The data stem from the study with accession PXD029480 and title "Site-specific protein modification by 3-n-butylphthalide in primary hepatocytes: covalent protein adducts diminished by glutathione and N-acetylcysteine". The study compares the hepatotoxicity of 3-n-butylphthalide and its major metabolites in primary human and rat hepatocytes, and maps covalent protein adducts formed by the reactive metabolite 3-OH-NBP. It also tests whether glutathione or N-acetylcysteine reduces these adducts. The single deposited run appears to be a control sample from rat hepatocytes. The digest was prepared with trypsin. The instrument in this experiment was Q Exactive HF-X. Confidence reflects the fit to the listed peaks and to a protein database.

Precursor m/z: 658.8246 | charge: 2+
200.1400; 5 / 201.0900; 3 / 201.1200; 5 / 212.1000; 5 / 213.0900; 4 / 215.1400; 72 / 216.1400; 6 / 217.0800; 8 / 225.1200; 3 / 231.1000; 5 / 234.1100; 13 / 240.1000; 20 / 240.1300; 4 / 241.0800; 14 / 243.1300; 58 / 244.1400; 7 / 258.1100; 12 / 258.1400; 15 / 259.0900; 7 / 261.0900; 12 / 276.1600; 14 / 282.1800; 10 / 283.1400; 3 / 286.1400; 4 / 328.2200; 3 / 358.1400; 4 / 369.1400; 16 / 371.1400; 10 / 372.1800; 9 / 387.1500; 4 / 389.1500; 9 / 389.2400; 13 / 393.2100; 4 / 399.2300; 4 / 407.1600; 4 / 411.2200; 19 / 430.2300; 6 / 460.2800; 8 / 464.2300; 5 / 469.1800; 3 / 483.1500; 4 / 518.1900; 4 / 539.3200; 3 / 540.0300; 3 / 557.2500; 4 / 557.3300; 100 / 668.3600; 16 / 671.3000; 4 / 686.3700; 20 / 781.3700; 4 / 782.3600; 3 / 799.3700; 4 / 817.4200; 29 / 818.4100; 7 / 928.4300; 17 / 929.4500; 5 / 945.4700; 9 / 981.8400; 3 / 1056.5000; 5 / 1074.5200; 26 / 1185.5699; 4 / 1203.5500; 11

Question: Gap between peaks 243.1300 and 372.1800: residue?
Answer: They sit 129.0500 apart, and that matches glutamate (E) (residue mass 129.0426).

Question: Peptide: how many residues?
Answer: It contains 11 residues.

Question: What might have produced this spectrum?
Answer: IEEQMEPALEK
Est. probability: 0.99
Other possibilities: none found

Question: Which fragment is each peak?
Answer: 215.1400 [a2]; 225.1200 [b2-H2O]; 240.1000 [int EQ-H2O]; 243.1300 [b2]; 258.1100 [int EQ]; 258.1400 [y2-H2O]; 261.0900 [int ME]; 276.1600 [y2]; 282.1800 [int PAL]; 369.1400 [int EEQ-H2O]; 371.1400 [int EQM-H2O]; 372.1800 [b3]; 387.1500 [int EEQ]; 389.1500 [int EQM]; 389.2400 [y3]; 460.2800 [y4]; 464.2300 [y8-H2O²⁺]; 518.1900 [int EEQM]; 539.3200 [y5-H2O]; 557.3300 [y5]; 668.3600 [y6-H2O]; 686.3700 [y6]; 817.4200 [y7]; 928.4300 [y8-NH3]; 945.4700 [y8]; 1056.5000 [y9-H2O]; 1074.5200 [y9]; 1203.5500 [y10]